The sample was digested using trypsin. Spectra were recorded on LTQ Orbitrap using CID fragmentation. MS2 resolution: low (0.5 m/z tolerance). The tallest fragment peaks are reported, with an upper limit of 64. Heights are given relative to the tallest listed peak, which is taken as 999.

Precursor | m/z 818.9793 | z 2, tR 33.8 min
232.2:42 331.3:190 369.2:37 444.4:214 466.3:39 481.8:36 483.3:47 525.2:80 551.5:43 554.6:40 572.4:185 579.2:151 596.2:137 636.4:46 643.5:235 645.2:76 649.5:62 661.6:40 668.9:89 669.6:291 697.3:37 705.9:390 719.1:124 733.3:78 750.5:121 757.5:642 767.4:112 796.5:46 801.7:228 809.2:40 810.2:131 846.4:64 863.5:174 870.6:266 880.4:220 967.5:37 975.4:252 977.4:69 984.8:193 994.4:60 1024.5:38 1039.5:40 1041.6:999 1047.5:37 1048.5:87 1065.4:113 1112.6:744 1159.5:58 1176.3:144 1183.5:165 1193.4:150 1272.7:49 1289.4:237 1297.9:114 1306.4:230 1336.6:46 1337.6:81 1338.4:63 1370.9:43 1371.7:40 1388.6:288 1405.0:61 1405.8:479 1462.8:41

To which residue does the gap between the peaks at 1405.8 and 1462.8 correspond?
The spacing comes out at 57.0. That corresponds to glycine (G), residue mass 57.0.

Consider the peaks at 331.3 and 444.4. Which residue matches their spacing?
Observed 113.1, residue mass 113.1, matched to leucine or isoleucine (L/I).

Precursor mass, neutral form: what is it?
1635.944 Da = 2 × (m/z − 1.00728).

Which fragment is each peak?
- 232.2: y2
- 331.3: y3
- 444.4: y4
- 572.4: y5
- 643.5: y6
- 757.5: y7
- 870.6: y8
- 984.8: y9
- 1041.6: y10
- 1112.6: y11
- 1183.5: y12
- 1297.9: y13
- 649.5: y13++
- 705.9: y14++
- 596.2: b6
- 767.4: b8
- 880.4: b9
- 994.4: b10
- 1065.4: b11
- 1193.4: b12
- 1405.8: b14
- 1462.8: b15
- 967.5: y9-NH3
- 1024.5: y10-NH3
- 579.2: b6-NH3
- 636.4: b7-NH3
- 750.5: b8-NH3
- 863.5: b9-NH3
- 1048.5: b11-NH3
- 810.2: precursor-H2O++

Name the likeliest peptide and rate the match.
IILNAAGNINAQIVGR 99%

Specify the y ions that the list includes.
y2, y3, y4, y5, y6, y7, y8, y9, y10, y11, y12, y13 and y14.